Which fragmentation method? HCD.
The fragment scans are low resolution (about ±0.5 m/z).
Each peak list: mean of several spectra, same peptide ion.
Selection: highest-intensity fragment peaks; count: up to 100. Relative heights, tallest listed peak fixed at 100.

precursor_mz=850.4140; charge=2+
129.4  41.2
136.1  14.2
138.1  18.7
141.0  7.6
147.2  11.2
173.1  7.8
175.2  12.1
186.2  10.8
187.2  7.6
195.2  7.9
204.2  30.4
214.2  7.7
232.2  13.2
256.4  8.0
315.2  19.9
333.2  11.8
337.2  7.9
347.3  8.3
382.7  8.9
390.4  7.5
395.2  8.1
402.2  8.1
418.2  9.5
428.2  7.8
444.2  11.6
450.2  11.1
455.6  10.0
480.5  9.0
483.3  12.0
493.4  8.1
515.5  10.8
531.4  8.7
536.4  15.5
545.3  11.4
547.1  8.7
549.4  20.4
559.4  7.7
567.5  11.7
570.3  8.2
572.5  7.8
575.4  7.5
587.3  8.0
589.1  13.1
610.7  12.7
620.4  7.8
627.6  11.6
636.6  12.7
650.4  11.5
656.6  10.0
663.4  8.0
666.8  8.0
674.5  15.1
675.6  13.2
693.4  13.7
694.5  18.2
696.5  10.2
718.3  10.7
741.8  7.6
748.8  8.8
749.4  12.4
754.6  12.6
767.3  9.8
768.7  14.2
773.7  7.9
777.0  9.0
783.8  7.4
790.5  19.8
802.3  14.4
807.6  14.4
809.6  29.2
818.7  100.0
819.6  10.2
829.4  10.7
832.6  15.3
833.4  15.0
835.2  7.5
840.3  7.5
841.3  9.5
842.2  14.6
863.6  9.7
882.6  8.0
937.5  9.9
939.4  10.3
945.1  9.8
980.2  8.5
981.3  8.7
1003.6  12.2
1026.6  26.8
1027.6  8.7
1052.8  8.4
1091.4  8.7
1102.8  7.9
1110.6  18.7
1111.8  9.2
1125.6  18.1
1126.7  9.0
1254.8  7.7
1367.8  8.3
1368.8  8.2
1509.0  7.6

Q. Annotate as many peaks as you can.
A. 147.2 (y1 +K); 204.2 (y2 +G); 549.4 (y5 +SEE); 749.4 (y7 +SL); 863.6 (y8 +N); 1026.6 (y9 +Y); 1125.6 (y10 +V); 1254.8 (y11 +E); 186.2 (b2 +KG); 575.4 (b5 +M(ox)LE); 674.5 (b6 +V); 129.4 (y1-H2O); 428.2 (b4-H2O); 315.2 (b3-H2O or y3-H2O); 333.2 (b3 or y3); 1367.8 (y12 or b12); 136.1 (imm. Y); 1027.6 (y9+i); 1126.7 (y10+i)

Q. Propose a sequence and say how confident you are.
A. KGM(ox)LEVYNSLSEEGK, high

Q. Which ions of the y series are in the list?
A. y1, y2, y5, y7, y8, y9, y10 and y11.